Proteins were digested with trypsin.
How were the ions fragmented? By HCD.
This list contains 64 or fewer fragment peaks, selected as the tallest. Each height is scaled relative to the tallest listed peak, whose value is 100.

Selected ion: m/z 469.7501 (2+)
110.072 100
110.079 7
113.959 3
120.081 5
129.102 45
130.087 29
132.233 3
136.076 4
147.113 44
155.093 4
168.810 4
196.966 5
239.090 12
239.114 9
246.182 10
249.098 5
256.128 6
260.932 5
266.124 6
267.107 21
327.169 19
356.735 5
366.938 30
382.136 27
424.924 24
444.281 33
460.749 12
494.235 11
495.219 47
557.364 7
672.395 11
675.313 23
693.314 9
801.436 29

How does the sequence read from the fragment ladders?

Precursor (2+) at m/z 469.7501: neutral mass 937.486 Da.

y-ion series, C-terminus onward, starting at 19.018 (water plus a proton):
y1 147.113: +128.095 = K
y2 246.182: +99.069 = V
y4 444.281: +198.099 = a gap consistent with P + T
y5 557.364: +113.083 = L/I
y6 672.395: +115.031 = D
y7 801.436: +129.041 = tentatively E
The whole peptide (MH+) lies 137.06 above the last y ion, matching H

Here is the b series, read from the N-terminus and starting from a proton (1.007):
b2 267.107: +266.100 = a gap consistent with E + H
b3 382.136: +115.029 = D
b4 495.219: +113.083 = L/I
b6 693.314: +198.095 = a gap consistent with P + T
Between the last b ion and the whole peptide (MH+ - H2O): 227.17 = a gap consistent with K + V

That gives H<gap 129.041>DL<gap 198.095>VK; these steps do not settle the rest. I and L are not distinguished.

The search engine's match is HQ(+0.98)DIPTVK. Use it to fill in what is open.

- Q(+0.98): calculated 129.043, observed 129.041
- PT: calculated 198.100, observed 198.095
The peptide's calculated mass is 937.487 Da.

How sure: confident, 99%
Ions assigned:
110.072  Imm-H
129.102  y1-18
130.087  y1-17
147.113  y1
239.114  a2
246.182  y2
249.098  b2-18
267.107  b2
382.136  b3
444.281  y4
460.749  precursor-18^2+
495.219  b4
557.364  y5
672.395  y6
675.313  b6-18
693.314  b6
801.436  y7